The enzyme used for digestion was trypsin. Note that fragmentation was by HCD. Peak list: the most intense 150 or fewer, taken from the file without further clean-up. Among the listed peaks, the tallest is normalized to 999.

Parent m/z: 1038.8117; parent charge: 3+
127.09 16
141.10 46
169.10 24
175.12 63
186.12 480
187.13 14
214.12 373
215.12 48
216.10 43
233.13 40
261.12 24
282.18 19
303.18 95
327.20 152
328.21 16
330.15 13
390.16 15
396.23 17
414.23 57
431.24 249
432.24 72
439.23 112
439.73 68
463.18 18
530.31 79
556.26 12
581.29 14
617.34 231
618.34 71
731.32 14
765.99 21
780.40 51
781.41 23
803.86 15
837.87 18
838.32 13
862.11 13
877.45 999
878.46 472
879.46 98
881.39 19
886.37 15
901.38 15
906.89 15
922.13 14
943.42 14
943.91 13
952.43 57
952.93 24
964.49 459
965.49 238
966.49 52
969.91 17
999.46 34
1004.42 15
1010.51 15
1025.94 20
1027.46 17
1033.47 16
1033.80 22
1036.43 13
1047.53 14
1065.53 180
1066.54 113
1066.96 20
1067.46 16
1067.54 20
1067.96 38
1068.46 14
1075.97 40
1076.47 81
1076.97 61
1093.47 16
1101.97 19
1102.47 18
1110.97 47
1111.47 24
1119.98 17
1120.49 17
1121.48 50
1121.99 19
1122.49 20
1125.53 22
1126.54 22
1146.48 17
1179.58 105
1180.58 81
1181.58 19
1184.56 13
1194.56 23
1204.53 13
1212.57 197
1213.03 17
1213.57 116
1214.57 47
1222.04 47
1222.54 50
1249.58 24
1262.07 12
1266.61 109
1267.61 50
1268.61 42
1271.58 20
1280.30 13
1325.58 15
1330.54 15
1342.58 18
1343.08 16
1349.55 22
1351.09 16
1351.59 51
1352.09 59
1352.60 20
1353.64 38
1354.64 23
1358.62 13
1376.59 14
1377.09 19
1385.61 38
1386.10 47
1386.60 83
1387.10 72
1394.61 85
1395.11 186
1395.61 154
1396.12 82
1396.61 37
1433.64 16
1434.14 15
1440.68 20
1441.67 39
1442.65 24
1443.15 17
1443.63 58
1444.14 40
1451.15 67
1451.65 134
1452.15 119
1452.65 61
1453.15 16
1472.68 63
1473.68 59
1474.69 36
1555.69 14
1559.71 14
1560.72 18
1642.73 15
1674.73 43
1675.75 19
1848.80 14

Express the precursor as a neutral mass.
Neutral mass: 3113.413 Da; formula: (m/z − 1.00728) × 3.

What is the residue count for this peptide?
Number of residues: 28.

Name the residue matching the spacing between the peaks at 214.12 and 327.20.
The interval measures 113.08 and matches leucine or isoleucine (L/I), residue mass 113.08.

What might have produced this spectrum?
{"NVISC[Carbamidomethyl]VTVHDSPYSDSSSNTSPYSVQQR": "99%"}

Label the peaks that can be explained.
175.12  y1
186.12  a2
187.13  a2 isotope
214.12  b2
215.12  b2 isotope
216.10  internal NT
233.13  internal PY-CO
261.12  internal PY
303.18  y2
327.20  b3
328.21  b3 isotope
390.16  internal SSNT
396.23  b4-H2O
414.23  b4
431.24  y3
432.24  y3 isotope
439.23  y7^2+
439.73  y7^2+ isotope
463.18  internal DSPY
530.31  y4
556.26  b5-H2O
581.29  y10-H2O^2+
617.34  y5
618.34  y5 isotope
780.40  y6
781.41  y6 isotope
837.87  b15^2+
877.45  y7
878.46  y7 isotope
879.46  y7 2nd isotope
881.39  b16^2+
943.42  y17-NH3^2+
943.91  y17-NH3^2+ isotope
964.49  y8
965.49  y8 isotope
966.49  y8 2nd isotope
1010.51  b9
1047.53  y9-H2O
1065.53  y9
1066.54  y9 isotope
1066.96  b20-H2O^2+
1067.46  b20-H2O^2+ isotope
1067.54  y9 2nd isotope
1067.96  b20-H2O^2+ 2nd isotope
1068.46  b20-H2O^2+ 3rd isotope
1075.97  b20^2+
1076.47  b20^2+ isotope
1076.97  b20^2+ 2nd isotope
1110.97  b21-NH3^2+
1111.47  b21-NH3^2+ isotope
1121.48  y20^2+
1121.99  y20^2+ isotope
1122.49  y20^2+ 2nd isotope
1125.53  b10
1126.54  b10 isotope
1179.58  y10
1180.58  y10 isotope
1181.58  y10 2nd isotope
1194.56  b11-H2O
1212.57  b11
1213.03  y22-NH3^2+
1213.57  b11 isotope
1214.57  b11 2nd isotope
1249.58  y11-NH3
1262.07  y23-H2O^2+
1266.61  y11
1267.61  y11 isotope
1268.61  y11 2nd isotope
1342.58  b25^2+
1343.08  b25^2+ isotope
1351.09  y24^2+
1353.64  y12
1354.64  y12 isotope
1385.61  y25-H2O^2+
1386.10  y25-H2O^2+ isotope
1386.60  y25-H2O^2+ 2nd isotope
1387.10  y25-H2O^2+ 3rd isotope
1394.61  y25^2+
1395.11  y25^2+ isotope
1395.61  y25^2+ 2nd isotope
1396.12  y25^2+ 3rd isotope
1440.68  y13
1442.65  y26-NH3^2+
1443.15  y26-NH3^2+ isotope
1451.15  y26^2+
1451.65  y26^2+ isotope
1452.15  y26^2+ 2nd isotope
1452.65  y26^2+ 3rd isotope
1472.68  b13
1473.68  b13 isotope
1474.69  b13 2nd isotope
1555.69  y14
1559.71  b14
1560.72  b14 isotope
1642.73  y15
1674.73  b15
1675.75  b15 isotope
1848.80  b17